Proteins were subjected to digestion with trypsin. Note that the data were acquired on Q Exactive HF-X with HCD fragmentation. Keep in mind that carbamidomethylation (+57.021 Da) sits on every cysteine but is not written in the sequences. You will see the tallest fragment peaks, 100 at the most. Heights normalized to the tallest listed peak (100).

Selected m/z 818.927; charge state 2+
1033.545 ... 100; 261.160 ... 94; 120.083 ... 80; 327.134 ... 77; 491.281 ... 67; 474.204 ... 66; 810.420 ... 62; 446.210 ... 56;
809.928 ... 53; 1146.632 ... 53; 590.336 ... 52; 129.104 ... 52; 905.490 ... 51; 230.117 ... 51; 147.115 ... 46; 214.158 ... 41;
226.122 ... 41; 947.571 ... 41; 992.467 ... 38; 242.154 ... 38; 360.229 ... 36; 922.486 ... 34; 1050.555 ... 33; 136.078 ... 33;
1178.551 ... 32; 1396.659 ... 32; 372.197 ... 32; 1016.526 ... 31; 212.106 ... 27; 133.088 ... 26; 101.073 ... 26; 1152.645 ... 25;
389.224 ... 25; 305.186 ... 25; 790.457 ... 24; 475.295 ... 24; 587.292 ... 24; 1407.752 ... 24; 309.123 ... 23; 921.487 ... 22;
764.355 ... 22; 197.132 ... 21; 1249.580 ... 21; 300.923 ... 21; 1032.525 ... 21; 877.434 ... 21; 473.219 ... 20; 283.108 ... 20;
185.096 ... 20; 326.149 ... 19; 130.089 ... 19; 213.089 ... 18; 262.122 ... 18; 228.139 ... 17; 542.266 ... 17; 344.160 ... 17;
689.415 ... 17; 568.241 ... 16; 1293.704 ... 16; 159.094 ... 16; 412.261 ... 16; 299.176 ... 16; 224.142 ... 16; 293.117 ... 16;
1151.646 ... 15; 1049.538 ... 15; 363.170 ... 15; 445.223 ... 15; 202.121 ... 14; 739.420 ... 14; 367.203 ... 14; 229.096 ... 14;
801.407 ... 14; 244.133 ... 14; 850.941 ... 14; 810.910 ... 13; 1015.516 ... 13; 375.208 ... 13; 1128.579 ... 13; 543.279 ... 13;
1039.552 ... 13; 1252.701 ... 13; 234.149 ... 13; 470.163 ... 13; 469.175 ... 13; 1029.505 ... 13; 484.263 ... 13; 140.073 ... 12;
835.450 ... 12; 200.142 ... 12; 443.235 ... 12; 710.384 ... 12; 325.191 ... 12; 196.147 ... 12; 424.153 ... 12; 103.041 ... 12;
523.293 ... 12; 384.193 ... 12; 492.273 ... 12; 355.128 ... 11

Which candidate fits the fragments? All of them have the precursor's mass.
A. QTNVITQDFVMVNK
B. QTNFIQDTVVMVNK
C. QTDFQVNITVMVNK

Choice B (QTNFIQDTVVMVNK). How many b and y ions match? 8 for A, 13 for B and 6 for C.

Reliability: 0.90
Annotated peaks: 147.115 [y1], 261.160 [y2], 360.229 [y3], 590.336 [y5], 689.415 [y6], 790.457 [y7], 905.490 [y8], 1033.545 [y9], 1146.632 [y10], 1293.704 [y11], 1407.752 [y12], 230.117 [b2], 344.160 [b3], 129.104 [y1-H2O], 130.089 [y1-NH3], 244.133 [y2-NH3], 1016.526 [y9-NH3], 212.106 [b2-H2O], 213.089 [b2-NH3], 326.149 [b3-H2O], 327.134 [b3-NH3], 473.219 [b4-H2O], 474.204 [b4-NH3], 587.292 [b5-NH3], 1029.505 [b9-H2O], 1128.579 [b10-H2O], 101.073 [a1], 202.121 [a2], 809.928 [parent-H2O^2], 810.420 [parent-NH3^2], 214.158 [IQ-CO internal], 242.154 [IQ internal], 262.122 [NF internal], 363.170 [TNF internal], 375.208 [NFI internal], 389.224 [FIQ internal], 120.083 [imm F]